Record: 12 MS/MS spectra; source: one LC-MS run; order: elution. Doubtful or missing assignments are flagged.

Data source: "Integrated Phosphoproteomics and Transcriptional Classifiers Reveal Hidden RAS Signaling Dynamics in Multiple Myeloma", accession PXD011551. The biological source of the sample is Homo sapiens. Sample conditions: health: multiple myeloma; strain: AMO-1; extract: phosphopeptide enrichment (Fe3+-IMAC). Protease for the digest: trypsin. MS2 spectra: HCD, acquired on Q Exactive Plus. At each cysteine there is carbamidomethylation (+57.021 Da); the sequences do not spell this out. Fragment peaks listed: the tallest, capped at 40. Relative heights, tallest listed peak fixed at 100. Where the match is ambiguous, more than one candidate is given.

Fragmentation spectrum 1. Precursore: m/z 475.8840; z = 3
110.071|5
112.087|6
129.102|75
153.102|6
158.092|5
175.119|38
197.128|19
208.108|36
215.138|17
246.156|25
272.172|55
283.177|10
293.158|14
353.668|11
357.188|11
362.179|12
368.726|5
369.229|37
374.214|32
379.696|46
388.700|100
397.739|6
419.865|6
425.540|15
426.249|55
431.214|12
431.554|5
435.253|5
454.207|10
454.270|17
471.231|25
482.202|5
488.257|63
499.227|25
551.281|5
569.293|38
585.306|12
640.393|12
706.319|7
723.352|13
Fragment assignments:
- 175.119: y1 +R
- 246.156: y2 +A
- 374.214: y3 +Q
- 488.257: y4 +N
- 585.306: y5 +P
- 293.158: y5++
- 158.092: y1-NH3
- 357.188: y3-NH3
- 471.231: y4-NH3
- 454.270: b4-H2O
- 569.293: b5-H2O
- 215.138: a2
- 112.087: immonium R-NH3
Best match: ELKTDSS[+79.9663]PNQAR, low; else ELKTDS[+79.9663]SPNQAR, very low; else ELKT[+79.9663]DSSPNQAR, very low
These differ only in where the modification sits.
Protein: Polypyrimidine tract-binding protein 1 (PTBP1, P26599)
Location: 135-146

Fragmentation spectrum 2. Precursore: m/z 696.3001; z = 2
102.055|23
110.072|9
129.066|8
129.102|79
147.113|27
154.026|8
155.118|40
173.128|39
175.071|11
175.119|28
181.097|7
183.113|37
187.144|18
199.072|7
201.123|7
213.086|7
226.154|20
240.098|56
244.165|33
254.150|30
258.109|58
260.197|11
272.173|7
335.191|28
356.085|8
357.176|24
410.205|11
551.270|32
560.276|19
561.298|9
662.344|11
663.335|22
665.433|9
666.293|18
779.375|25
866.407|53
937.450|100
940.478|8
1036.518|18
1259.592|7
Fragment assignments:
- 147.113: y1 +K
- 335.191: y3 +ST
- 551.270: y5 +TD
- 666.293: y6 +D
- 779.375: y7 +L
- 866.407: y8 +S
- 937.450: y9 +A
- 1036.518: y10 +V
- 175.071: b2 +SS
- 356.085: b3 +T[+79.9663]
- 129.102: y1-H2O
- 560.276: y11-H3PO4++
- 258.109: b3-H3PO4
- 357.176: b4-H3PO4
- 173.128: int(SL-CO)
- 183.113: int(SL-H2O)
- 201.123: int(SL)
Best match: SST[+79.9663]VASLDTDSTK, high; else S[+79.9663]STVASLDTDSTK, very low; else SS[+79.9663]TVASLDTDSTK, very low
These differ only in where the modification sits.
Calculated mass: 1390.5865 Da
Mass error: -0.6 ppm
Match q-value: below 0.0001
Protein: Integrin beta-1-binding protein 1 (ITGB1BP1, O14713)
Location: 36-48

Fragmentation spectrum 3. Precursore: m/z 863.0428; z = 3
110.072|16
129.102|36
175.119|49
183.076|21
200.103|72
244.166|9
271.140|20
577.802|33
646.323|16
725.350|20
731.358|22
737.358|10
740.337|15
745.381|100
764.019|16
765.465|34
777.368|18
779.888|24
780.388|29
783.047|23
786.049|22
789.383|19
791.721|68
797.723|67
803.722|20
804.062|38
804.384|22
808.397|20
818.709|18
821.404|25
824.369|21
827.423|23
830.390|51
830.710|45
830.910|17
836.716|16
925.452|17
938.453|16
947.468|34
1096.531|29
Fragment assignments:
- 175.119: y1 +R
- 827.423: y7
- 577.802: y11++
- 646.323: y12++ +H
- 745.381: y14++ +PT
- 200.103: b2 +AQ
- 271.140: b3 +A
- 779.888: y15-H3PO4++
- 947.468: y18-H3PO4++
- 183.076: b2-NH3
- 830.390: p-H3PO4+++
- 110.072: immonium H
- 780.388: y15-H3PO4++ iso1
Best match: AQATGS[+79.9663]PHTS[+79.9663]PTHGGGRPMPMPVR, moderate; else AQAT[+79.9663]GSPHTS[+79.9663]PTHGGGRPMPMPVR, very low
These differ only in where the modification sits.
Protein: Dystrobrevin beta (DTNB, O60941)
Location: 526-549

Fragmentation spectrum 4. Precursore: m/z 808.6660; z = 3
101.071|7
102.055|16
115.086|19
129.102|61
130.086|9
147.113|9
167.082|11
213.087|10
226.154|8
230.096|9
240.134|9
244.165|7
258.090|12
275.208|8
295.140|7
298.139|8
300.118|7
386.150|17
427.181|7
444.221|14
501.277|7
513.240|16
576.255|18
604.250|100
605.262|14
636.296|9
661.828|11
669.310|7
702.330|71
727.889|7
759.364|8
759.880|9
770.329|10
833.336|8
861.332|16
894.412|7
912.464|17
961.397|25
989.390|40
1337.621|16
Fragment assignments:
- 147.113: y1 +K
- 702.330: y6
- 912.464: y8 +PL
- 444.221: b4
- 604.250: b5 +C
- 861.332: b7 +PC
- 989.390: b8 +Q
- 129.102: y1-H2O
- 130.086: y1-NH3
- 1337.621: y13-H3PO4
- 669.310: y13-H3PO4++
- 576.255: a5
- 833.336: a7
- 961.397: a8
- 213.087: int(PD)
- 230.096: int(CP-CO)
- 258.090: int(CP)
- 298.139: int(PAE)
- 300.118: int(PDS)
- 386.150: int(PCQ)
- 427.181: int(PAEE)
- 101.071: immonium Q
- 102.055: immonium E
Best match: RSEACPCQPDSGS[+79.9663]PLPAEEEK, moderate; else RSEACPCQPDS[+79.9663]GSPLPAEEEK, very low
These differ only in where the modification sits.
Protein: Protein scribble homolog (SCRIB, Q14160)
Location: 492-512

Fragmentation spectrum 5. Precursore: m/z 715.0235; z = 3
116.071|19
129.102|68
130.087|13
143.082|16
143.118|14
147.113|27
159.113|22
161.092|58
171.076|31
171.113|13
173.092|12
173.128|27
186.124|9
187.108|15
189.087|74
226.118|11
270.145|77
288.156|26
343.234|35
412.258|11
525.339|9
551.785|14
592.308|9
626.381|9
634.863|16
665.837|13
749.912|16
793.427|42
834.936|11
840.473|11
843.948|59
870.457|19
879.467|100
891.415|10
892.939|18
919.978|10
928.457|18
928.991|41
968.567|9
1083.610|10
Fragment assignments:
- 147.113: y1 +K
- 343.234: y3 +PV
- 892.939: y16++
- 928.457: y17++ +A
- 189.087: b2 +TS
- 288.156: b3 +V
- 129.102: y1-H2O
- 130.087: y1-NH3
- 412.258: y4-H3PO4
- 525.339: y5-H3PO4
- 626.381: y6-H3PO4
- 1083.610: y10-H3PO4
- 634.863: y12-H3PO4++
- 749.912: y14-H3PO4++
- 793.427: y15-H3PO4++
- 843.948: y16-H3PO4++
- 879.467: y17-H3PO4++
- 171.076: b2-H2O
- 270.145: b3-H2O
- 161.092: a2
- 143.118: int(VA-CO)
- 159.113: int(SV-CO)
- 171.113: int(VA)
- 173.092: int(AT)
- 186.124: int(GK)
- 187.108: int(SV)
Best match: TSVATSTEGKDKDVTLS[+79.9663]PVK, very high
Calculated mass: 2142.0457 Da
Mass error: +1.4 ppm
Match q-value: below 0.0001
Protein: Biorientation of chromosomes in cell division protein 1-like 1 (BOD1L1, Q8NFC6)
Location: 1515-1534

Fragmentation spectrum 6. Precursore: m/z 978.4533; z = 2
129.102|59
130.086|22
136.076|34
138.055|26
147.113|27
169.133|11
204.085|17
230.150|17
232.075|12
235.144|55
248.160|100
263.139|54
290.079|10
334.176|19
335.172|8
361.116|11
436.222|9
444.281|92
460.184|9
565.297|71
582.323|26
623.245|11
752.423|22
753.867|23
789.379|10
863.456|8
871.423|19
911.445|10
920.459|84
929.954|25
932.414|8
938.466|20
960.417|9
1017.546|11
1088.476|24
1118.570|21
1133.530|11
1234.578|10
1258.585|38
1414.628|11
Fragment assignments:
- 147.113: y1 +K
- 248.160: y2 +T
- 444.281: y4 +PV
- 1133.530: y10
- 1234.578: y11 +T
- 263.139: b2 +VY
- 334.176: b3 +A
- 623.245: b5 +CE
- 960.417: b8 +VTH
- 1088.476: b9 +Q
- 1258.585: b11 +GL
- 129.102: y1-H2O
- 130.086: y1-NH3
- 230.150: y2-H2O
- 1414.628: b13-H3PO4
- 235.144: a2
- 232.075: int(AC)
- 290.079: int(CE)
- 361.116: int(ACE)
- 460.184: int(ACEV)
- 136.076: immonium Y
Best match: VYACEVTHQGLSS[+79.9663]PVTK, high
Calculated mass: 1954.8860 Da
Mass error: +3.1 ppm

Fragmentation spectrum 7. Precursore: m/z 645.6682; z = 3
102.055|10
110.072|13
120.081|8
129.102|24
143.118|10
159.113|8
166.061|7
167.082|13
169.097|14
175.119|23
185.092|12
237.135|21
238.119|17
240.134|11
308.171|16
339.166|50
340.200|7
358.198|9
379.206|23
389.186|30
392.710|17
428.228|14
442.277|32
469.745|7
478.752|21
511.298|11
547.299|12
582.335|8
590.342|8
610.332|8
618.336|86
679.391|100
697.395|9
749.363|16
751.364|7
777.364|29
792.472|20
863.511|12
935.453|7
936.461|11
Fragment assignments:
- 175.119: y1 +R
- 442.277: y4 +PVA
- 777.364: y7 +PAS[+79.9663]
- 389.186: y7++
- 237.135: b2 +VH
- 308.171: b3 +A
- 379.206: b4 +A
- 547.299: b6 +PA
- 618.336: b7 +A
- 358.198: b8++ +P
- 511.298: y5-H3PO4
- 582.335: y6-H3PO4
- 679.391: y7-H3PO4
- 340.200: y7-H3PO4++
- 792.472: y8-H3PO4
- 863.511: y9-H3PO4
- 392.710: b9-H2O++
- 428.228: b10-H2O++
- 478.752: b11-H2O++
- 590.342: a7
- 167.082: int(PS-H2O)
- 169.097: int(AP)
- 185.092: int(PS)
- 240.134: int(AAP)
- 110.072: immonium H
Best match: VHAAPAAPSATALPAS[+79.9663]PVAR, very high
Calculated mass: 1933.9775 Da
Mass error: +2.7 ppm
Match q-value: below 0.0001
Protein: SH2 domain-containing protein 3C (SH2D3C, Q8N5H7)
Location: 425-444

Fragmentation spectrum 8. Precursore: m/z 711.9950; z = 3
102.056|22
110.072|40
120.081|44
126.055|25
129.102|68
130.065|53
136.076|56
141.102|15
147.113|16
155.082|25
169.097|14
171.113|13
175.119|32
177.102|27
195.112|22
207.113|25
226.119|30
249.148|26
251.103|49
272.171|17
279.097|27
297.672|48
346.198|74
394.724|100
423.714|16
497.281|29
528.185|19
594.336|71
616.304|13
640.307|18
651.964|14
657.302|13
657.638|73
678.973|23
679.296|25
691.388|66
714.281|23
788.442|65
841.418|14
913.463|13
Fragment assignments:
- 175.119: y1 +R
- 497.281: y4 +PPQ
- 249.148: y4++
- 594.336: y5 +P
- 297.672: y5++
- 691.388: y6 +P
- 346.198: y6++
- 788.442: y7 +P
- 394.724: y7++
- 279.097: b2 +DY
- 251.103: a2
- 141.102: int(PA-CO)
- 155.082: int(PG)
- 169.097: int(PA)
- 195.112: int(PP)
- 226.119: int(PQ)
- 102.056: immonium E
- 136.076: immonium Y
Best match: DYEPPSPS[+79.9663]PAPGAPPPPPQR, low; else DYEPPS[+79.9663]PSPAPGAPPPPPQR, low
These differ only in where the modification sits.
Protein: Afadin (AFDN, P55196)
Location: 1691-1710

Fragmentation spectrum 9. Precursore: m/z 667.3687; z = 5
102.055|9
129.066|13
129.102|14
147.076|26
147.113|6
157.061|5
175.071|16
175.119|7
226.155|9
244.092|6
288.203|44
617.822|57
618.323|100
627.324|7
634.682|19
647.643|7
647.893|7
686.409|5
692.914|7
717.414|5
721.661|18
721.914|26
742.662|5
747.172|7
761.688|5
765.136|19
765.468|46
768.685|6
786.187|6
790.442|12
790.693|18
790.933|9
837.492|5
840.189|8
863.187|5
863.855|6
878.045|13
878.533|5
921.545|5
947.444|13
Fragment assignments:
- 175.119: y1 +R
- 765.468: y14++
- 878.045: y16++ +PK
- 921.545: y17++ +S
- 765.136: y21+++
- 840.189: y23+++ +PK
- 175.071: b2 +SS
- 157.061: b2-H2O
- 244.092: b3-H2O
- 147.076: a2
Best match: SSSSTPTS[+79.9663]PKPLLQSPKPSLAARPVIPQKPR, very low; else SSSST[+79.9663]PTSPKPLLQSPKPSLAARPVIPQKPR, very low; else SSS[+79.9663]STPTSPKPLLQSPKPSLAARPVIPQKPR, very low; else SSSSTPTSPKPLLQS[+79.9663]PKPSLAARPVIPQKPR, very low
These differ only in where the modification sits.

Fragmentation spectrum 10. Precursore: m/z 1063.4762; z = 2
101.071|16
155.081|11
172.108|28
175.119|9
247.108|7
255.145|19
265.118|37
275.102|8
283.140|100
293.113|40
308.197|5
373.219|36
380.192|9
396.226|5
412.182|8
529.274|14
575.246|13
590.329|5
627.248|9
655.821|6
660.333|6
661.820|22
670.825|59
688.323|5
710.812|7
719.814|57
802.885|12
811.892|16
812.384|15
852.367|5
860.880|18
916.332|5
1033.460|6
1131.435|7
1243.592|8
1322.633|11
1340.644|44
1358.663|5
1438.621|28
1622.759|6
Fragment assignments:
- 175.119: y1 +R
- 373.219: y3 +PT
- 627.248: y5 +SS[+79.9663]
- 916.332: y8 +SSD
- 1131.435: y10 +SQ
- 1438.621: y13 +PPL
- 719.814: y13++
- 860.880: y16++ +PGQ
- 293.113: b2 +EY
- 688.323: b6
- 529.274: y5-H3PO4
- 1033.460: y10-H3PO4
- 1243.592: y12-H3PO4
- 1340.644: y13-H3PO4
- 670.825: y13-H3PO4++
- 710.812: y13-H2O++
- 811.892: y16-H3PO4++
- 852.367: y16-NH3++
- 275.102: b2-H2O
- 265.118: a2
- 660.333: a6
- 155.081: int(PG)
- 283.140: int(PGQ)
- 308.197: int(PPL)
- 380.192: int(PGQP)
- 396.226: int(IPGQ)
- 590.329: int(PGQPPL)
- 101.071: immonium Q
Best match: EYIPGQPPLSQSSDSS[+79.9663]PTR, high; else EYIPGQPPLSQSSDS[+79.9663]SPTR, very low
These differ only in where the modification sits.
Calculated mass: 2124.9365 Da
Mass error: +0.6 ppm
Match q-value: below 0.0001
Protein: Bifunctional glutamate/proline--tRNA ligase (EPRS1, P07814)
Location: 871-889

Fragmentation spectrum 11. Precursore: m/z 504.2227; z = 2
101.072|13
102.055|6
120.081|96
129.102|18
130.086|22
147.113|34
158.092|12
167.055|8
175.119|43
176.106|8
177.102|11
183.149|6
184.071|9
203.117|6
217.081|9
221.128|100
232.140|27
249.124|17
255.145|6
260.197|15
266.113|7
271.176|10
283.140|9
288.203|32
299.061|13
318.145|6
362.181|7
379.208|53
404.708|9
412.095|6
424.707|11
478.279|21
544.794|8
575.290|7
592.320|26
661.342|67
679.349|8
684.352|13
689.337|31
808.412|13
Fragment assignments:
- 175.119: y1 +R
- 232.140: y2 +G
- 379.208: y3 +F
- 478.279: y4 +V
- 592.320: y5 +N
- 249.124: b2 +TF
- 158.092: y1-NH3
- 362.181: y3-NH3
- 575.290: y5-NH3
- 661.342: y6-H3PO4
- 808.412: y7-H3PO4
- 404.708: y7-H3PO4++
- 318.145: b3-H3PO4
- 221.128: a2
- 120.081: immonium F
Best match: TFS[+79.9663]NVFGR, very high
Calculated mass: 1006.4273 Da
Mass error: +3.5 ppm
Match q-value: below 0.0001
Protein: Lysine-specific demethylase 3B (KDM3B, Q7LBC6)
Location: 764-771

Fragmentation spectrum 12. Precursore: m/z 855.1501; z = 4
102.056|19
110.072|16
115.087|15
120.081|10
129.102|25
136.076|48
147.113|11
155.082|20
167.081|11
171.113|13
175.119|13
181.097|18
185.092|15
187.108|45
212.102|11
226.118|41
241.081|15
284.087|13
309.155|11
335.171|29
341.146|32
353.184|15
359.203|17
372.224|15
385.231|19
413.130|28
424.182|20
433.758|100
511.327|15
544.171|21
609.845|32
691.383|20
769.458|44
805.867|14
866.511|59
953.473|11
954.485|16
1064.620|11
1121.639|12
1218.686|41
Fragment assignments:
- 175.119: y1 +R
- 359.203: y3 +PS
- 769.458: y7
- 385.231: y7++
- 866.511: y8 +P
- 433.758: y8++
- 1064.620: y10 +PT
- 1121.639: y11 +G
- 1218.686: y12 +P
- 609.845: y12++
- 691.383: y13++ +Y
- 155.082: int(PG)
- 167.081: int(PS-H2O)
- 185.092: int(PS)
- 187.108: int(SV)
- 212.102: int(NP)
- 226.118: int(PQ)
- 341.146: int(PQD)
- 353.184: int(PGPT)
- 110.072: immonium H
- 136.076: immonium Y
Best match: TS[+79.9663]SDSALHTSVMNPSPQDTYPGPTPPSILPSR, very low; else TSS[+79.9663]DSALHTSVMNPSPQDTYPGPTPPSILPSR, very low; else TSSDSALHTSVMNPS[+79.9663]PQDTYPGPTPPSILPSR, very low; else TSSDSALHTS[+79.9663]VMNPSPQDTYPGPTPPSILPSR, very low
These differ only in where the modification sits.